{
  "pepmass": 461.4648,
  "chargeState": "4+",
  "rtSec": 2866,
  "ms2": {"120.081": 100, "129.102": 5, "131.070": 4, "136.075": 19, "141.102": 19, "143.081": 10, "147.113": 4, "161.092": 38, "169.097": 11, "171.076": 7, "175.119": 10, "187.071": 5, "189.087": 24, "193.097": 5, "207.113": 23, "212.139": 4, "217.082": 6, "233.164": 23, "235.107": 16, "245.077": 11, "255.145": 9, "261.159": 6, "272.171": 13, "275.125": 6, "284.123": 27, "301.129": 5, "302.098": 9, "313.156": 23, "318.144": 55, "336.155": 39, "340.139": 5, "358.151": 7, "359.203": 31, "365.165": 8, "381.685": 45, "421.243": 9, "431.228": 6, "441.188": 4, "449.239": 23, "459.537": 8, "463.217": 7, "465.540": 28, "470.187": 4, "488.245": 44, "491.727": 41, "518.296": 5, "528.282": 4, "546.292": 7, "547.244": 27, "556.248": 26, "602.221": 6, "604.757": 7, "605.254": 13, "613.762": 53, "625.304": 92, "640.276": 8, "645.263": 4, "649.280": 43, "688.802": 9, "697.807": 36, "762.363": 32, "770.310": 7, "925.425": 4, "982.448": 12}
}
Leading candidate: TSFLPADEGYHHESPR (almost certain, 99%)
Modified residues: none | Mass error: -1.7 ppm | Bonds covered: 14 of 15
Labelled peaks: {"120.081": "Imm-F", "136.075": "Imm-Y", "141.102": "int(PA-CO)", "161.092": "a2+", "169.097": "int(PA)", "171.076": "b2-H2O+", "175.119": "y1+", "187.071": "int(AD)", "189.087": "b2+", "207.113": "int(SF-CO)", "217.082": "int(ES)", "233.164": "int(FL-CO)", "235.107": "int(SF)", "245.077": "int(DE)", "255.145": "y2-NH3+", "261.159": "int(FL)", "272.171": "y2+", "275.125": "int(HH)", "284.123": "int(PAD)", "301.129": "int(YH)", "302.098": "int(DEG)", "313.156": "y5++", "318.144": "b3-H2O+", "336.155": "b3+", "358.151": "int(GYH)", "359.203": "y3+", "381.685": "y6++", "421.243": "a4+", "431.228": "b4-H2O+", "449.239": "b4+", "463.217": "y7++", "465.540": "y12+++", "470.187": "int(PADEG)", "488.245": "y4+", "491.727": "y8++", "518.296": "a5+", "528.282": "b5-H2O+", "546.292": "b5+", "547.244": "y9-H2O++", "556.248": "y9++", "604.757": "y10-H2O++", "605.254": "y10-NH3++", "613.762": "y10++", "625.304": "y5+", "640.276": "y11-H2O++", "649.280": "y11++", "688.802": "y12-H2O++", "697.807": "y12++", "762.363": "y6+", "925.425": "y7+", "982.448": "y8+"}

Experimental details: Species of origin: Marchantia polymorpha. Digestion: trypsin. Instrument: Orbitrap Exploris 480; fragmentation: HCD.